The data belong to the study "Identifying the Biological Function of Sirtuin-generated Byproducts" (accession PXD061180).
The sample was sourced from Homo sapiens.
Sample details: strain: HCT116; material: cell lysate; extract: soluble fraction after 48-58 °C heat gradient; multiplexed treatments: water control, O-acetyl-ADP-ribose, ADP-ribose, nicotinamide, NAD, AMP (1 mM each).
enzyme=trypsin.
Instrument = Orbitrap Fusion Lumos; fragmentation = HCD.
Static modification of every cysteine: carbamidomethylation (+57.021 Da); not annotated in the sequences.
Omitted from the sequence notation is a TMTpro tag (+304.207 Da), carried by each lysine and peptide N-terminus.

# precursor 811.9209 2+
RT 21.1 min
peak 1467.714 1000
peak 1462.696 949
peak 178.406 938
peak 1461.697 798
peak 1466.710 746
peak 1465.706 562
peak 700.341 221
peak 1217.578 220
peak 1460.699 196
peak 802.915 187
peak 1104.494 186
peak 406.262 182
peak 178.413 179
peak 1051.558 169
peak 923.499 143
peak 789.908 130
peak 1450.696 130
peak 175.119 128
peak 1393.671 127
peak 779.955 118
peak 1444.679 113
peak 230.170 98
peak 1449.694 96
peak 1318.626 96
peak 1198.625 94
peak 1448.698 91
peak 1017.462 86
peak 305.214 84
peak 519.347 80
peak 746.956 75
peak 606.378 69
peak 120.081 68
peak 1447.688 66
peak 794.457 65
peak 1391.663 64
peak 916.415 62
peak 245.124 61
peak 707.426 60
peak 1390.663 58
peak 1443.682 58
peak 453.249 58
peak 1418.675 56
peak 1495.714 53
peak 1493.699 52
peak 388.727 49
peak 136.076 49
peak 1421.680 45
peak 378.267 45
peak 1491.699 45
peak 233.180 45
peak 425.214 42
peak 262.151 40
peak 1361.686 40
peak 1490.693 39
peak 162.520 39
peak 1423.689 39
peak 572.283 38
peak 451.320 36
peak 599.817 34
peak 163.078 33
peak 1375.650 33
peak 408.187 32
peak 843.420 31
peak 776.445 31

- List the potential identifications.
  TLSTSEQFYSR (prob. 99%)

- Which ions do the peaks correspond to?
  y1 at 175.119, y2 at 262.151, y3 at 425.214, y4 at 572.283, y5 at 700.341, y7 at 916.415, y8 at 1017.462, y9 at 1104.494, y10 at 1217.578, b1 at 406.262, b2 at 519.347, b3 at 606.378, b4 at 707.426, b5 at 794.457, b6 at 923.499, b7 at 1051.558, b8 at 1198.625, b9 at 1361.686, y2-NH3 at 245.124, y3-NH3 at 408.187, b5-H2O at 776.445, a1 at 378.267, p-H2O^2 at 802.915, F immonium at 120.081, Y immonium at 136.076, intact tag at 305.214

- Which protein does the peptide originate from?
  Protein Shroom2 (SHROOM2, Q13796), residues 1249 to 1259.